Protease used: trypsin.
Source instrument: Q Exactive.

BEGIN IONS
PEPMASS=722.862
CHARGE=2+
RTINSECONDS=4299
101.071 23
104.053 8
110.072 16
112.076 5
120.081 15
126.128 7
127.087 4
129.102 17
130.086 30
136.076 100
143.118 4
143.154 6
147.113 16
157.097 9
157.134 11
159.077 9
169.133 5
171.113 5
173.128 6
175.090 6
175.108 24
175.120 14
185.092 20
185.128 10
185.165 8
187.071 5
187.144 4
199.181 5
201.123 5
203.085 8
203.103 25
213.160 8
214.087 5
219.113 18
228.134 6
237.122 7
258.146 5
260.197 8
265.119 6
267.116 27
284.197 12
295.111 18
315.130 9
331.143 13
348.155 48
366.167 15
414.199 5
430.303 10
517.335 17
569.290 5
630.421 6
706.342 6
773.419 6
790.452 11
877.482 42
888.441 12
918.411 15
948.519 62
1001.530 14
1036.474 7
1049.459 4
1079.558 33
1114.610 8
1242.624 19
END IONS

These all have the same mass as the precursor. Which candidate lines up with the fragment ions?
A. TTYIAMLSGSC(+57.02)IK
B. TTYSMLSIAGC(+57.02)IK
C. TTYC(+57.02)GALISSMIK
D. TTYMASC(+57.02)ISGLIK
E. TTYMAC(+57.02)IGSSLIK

Best fit: D
Per candidate, the matched b and y ions number 6 for A, 6 for B, 6 for C, 12 for D and 8 for E.

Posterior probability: 99%
Peak assignments:
| m/z | ion |
|---|---|
| 104.05 | imm M |
| 129.10 | y1-H2O |
| 130.09 | y1-NH3 |
| 136.08 | imm Y |
| 143.12 | GL-CO internal |
| 147.11 | y1 |
| 159.08 | AS internal |
| 171.11 | GL internal |
| 173.13 | IS-CO internal |
| 175.09 | MA-CO internal |
| 175.11 | a2 |
| 185.09 | b2-H2O |
| 201.12 | IS internal |
| 203.09 | MA internal |
| 203.10 | b2 |
| 237.12 | TY-CO internal |
| 258.15 | ISG internal |
| 260.20 | y2 |
| 265.12 | TY internal |
| 267.12 | YM-CO internal |
| 284.20 | GLI internal |
| 295.11 | YM internal |
| 348.16 | b3-H2O |
| 366.17 | b3 |
| 430.30 | y4 |
| 517.34 | y5 |
| 630.42 | y6 |
| 773.42 | y7-NH3 |
| 790.45 | y7 |
| 877.48 | y8 |
| 948.52 | y9 |
| 1079.56 | y10 |
| 1242.62 | y11 |